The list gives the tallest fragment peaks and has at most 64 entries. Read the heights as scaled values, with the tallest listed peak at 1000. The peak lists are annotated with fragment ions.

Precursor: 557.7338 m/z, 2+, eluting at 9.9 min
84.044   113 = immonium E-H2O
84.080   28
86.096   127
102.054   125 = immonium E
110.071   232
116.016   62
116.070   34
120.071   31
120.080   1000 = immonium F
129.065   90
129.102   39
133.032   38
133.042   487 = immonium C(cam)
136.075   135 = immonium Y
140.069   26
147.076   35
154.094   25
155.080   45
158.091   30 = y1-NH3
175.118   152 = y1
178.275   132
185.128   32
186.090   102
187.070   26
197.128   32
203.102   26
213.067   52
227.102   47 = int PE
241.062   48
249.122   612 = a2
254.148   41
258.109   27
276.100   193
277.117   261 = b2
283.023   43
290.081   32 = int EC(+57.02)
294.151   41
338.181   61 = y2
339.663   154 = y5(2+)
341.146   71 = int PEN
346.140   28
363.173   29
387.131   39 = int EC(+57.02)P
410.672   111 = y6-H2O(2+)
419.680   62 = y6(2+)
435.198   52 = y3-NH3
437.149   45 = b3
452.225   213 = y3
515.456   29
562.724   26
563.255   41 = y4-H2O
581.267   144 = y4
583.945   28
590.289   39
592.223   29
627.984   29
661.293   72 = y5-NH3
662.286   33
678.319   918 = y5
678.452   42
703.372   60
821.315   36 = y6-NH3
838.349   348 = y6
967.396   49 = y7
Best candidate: FEC(+57.02)PENYR
Confidence: 99%
Formula: C48H67N13O16S
Calculated mass: 1113.4549 Da
Explained intensity: 73%
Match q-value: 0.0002
Observed mass: 1113.453 Da

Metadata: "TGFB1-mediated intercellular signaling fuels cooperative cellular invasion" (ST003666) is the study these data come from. Species of origin: Homo sapiens. Conditions of this sample: material: conditioned medium; strain: follower subpopulation. The proteins underwent trypsin digestion. Fragmentation: HCD; instrument: Thermo Orbitrap Fusion Lumos Tribrid.